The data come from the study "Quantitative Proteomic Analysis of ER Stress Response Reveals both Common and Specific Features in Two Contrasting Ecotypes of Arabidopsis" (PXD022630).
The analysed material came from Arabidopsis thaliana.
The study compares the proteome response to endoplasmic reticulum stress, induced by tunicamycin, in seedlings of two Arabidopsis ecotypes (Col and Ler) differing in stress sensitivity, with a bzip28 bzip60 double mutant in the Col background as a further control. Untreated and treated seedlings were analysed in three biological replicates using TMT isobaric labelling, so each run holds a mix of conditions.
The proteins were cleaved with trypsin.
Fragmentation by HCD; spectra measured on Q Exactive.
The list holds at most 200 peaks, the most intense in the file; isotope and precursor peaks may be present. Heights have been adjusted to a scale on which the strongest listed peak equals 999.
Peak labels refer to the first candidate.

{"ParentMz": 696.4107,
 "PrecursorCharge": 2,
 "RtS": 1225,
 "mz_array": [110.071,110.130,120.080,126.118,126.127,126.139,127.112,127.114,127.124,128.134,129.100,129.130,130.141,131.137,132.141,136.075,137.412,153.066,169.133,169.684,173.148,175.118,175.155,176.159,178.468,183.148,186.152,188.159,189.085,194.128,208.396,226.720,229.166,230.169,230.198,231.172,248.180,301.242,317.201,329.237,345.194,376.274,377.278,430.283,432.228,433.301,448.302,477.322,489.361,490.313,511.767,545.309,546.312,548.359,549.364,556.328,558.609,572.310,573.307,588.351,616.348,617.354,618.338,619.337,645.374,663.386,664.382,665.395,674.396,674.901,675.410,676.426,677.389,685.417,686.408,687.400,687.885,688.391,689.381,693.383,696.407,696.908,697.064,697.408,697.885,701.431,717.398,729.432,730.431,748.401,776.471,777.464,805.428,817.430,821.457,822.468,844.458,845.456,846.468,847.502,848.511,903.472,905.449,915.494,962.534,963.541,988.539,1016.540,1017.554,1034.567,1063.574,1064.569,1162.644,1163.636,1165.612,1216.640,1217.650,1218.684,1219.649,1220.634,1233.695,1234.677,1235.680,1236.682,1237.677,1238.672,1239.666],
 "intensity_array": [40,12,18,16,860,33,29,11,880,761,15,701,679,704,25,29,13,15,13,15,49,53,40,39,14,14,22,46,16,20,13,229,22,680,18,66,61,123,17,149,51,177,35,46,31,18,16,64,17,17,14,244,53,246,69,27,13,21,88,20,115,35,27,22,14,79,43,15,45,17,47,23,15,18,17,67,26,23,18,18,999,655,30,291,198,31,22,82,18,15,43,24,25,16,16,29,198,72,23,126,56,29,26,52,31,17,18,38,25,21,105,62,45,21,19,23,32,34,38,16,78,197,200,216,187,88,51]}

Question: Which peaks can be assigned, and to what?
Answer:
mz,ion
376.274,y1
477.322,y2
548.359,y3
663.386,y4
776.471,y5
847.502,y6
962.534,y7
1063.574,y8
329.237,b1
430.283,b2
545.309,b3
616.348,b4
729.432,b5
844.458,b6
915.494,b7
1016.540,b8
645.374,y4-H2O
301.242,a1
588.351,a4
701.431,a5
988.539,a8
687.400,precursor-H2O++
696.407,precursor++
230.169,whole tag
126.118,reporter ion
126.127,reporter ion
127.124,reporter ion
128.134,reporter ion
129.130,reporter ion
130.141,reporter ion
131.137,reporter ion
132.141,reporter ion isotope
231.172,whole tag isotope
377.278,y1 isotope
546.312,b3 isotope
549.364,y3 isotope
617.354,b4 isotope
664.382,y4 isotope
665.395,y4 2nd isotope
696.908,precursor++ isotope
697.408,precursor++ 2nd isotope
730.431,b5 isotope
777.464,y5 isotope
845.456,b6 isotope
846.468,b6 2nd isotope
848.511,y6 isotope
963.541,y7 isotope
1017.554,b8 isotope
1064.569,y8 isotope

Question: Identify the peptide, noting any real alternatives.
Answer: [+229.1629]-VTDALN[+0.9840]ATK[+229.1629] - 0.99

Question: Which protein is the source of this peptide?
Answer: Chaperonin CPN60, mitochondrial (CPN60, P29197), residues 426 to 434 (not unique: other genes encoding it, 5).

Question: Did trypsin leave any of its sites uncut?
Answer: Zero missed sites.

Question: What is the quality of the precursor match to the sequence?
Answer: By calculation the m/z is 696.4109, which means an error of -0.4 ppm.